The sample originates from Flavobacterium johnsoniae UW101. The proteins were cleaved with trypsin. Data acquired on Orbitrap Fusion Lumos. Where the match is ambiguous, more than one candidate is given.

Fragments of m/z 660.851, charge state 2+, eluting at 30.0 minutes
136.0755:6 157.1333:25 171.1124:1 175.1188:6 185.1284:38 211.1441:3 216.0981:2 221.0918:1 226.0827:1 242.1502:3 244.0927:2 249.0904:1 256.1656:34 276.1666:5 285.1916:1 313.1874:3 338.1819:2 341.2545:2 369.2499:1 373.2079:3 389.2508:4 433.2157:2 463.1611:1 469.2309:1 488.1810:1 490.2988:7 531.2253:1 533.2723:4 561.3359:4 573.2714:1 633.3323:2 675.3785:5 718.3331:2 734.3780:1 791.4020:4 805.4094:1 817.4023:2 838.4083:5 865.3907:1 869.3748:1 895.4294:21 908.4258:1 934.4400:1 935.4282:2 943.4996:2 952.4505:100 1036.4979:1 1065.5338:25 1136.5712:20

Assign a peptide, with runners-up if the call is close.
ALALGGM(diox)NATLTR
Reliability: good

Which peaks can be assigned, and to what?
157.1333 = a2, 171.1124 = internal-LG, 175.1188 = y1, 185.1284 = b2, 242.1502 = internal-ALG, 256.1656 = b3, 276.1666 = y2, 341.2545 = a4, 369.2499 = b4, 389.2508 = y3, 490.2988 = y4, 533.2723 = y10++, 561.3359 = y5, 675.3785 = y6, 838.4083 = y7, 895.4294 = y8, 934.4400 = y9-H2O, 935.4282 = y9-NH3, 952.4505 = y9, 1065.5338 = y10, 1136.5712 = y11

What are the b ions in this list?
b2, b3 and b4.